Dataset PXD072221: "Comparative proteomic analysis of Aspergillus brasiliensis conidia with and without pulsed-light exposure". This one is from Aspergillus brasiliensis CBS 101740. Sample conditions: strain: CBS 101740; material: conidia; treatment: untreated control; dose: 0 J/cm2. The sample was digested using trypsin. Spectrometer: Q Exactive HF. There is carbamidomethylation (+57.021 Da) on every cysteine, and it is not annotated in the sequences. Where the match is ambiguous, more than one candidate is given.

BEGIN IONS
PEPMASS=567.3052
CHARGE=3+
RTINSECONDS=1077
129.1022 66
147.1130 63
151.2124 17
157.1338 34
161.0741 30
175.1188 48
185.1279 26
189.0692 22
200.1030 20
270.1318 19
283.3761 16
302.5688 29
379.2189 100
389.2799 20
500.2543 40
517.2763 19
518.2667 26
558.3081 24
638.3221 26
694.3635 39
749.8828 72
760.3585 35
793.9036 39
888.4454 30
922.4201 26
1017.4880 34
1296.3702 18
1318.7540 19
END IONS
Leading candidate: LAQLEKEKNELNDR, 0.99
Mods: none
Formula: C71H122N22O26
Precursor error: +2.2 ppm
Matched intensity: 46%
Cleavages seen: 8 of 13
Taxon: Aspergillus brasiliensis
Observed mass: 1698.894 Da
Assigned peaks: 175.1188 y1, 517.2763 y4, 760.3585 y6, 888.4454 y7, 1017.4880 y8, 694.3635 y11(2+), 793.9036 y13(2+), 185.1279 b2, 500.2543 y4-17, 749.8828 y12-17(2+), 157.1338 a2, 200.1030 internal AQ